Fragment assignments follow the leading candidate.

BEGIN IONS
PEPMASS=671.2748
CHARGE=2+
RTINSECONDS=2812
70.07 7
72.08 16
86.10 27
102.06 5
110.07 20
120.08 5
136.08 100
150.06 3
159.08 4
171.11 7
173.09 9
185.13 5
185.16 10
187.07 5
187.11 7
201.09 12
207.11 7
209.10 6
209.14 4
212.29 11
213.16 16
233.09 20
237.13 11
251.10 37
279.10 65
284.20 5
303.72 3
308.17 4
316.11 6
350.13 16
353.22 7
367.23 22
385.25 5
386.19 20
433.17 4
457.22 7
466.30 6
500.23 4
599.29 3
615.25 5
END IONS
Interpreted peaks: 150.06 = y(1) +M; 386.19 = y(3) +HV; 457.22 = y(4) +A; 279.10 = b(2) +YD; 350.13 = b(3) +A; 251.10 = a(2); 159.08 = int DA-CO; 173.09 = int AE-CO; 187.07 = int DA; 201.09 = int AE; 209.10 = int AH; 209.14 = int HV-CO; 237.13 = int HV; 308.17 = int AHV; 316.11 = int DAE; 72.08 = imm V; 102.06 = imm E; 110.07 = imm H; 120.08 = imm F; 136.08 = imm Y
Call: YDAEDGSFAHVM
Chance of being right: 60%
Neutral mass: 1340.535 Da

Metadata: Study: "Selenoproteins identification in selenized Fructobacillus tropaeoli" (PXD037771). Organism(s): Fructobacillus tropaeoli. Cell-free extract separated by SEC (Superdex 200) with ICP-MS detection of Se; main peak collected, reduced (DTT), alkylated (iodoacetamide), trypsin digested on filter; nanoLC C18 90 min gradient, Q Exactive HF MS/MS. Conditions of this sample: strain: CRL 2034; material: cell-free extract; medium: MRSf; time: 24 h growth; extract: size-exclusion chromatography selenium peak fraction, trypsin digest. The digest was prepared with trypsin. The instrument was Q Exactive HF, and the fragmentation method was HCD.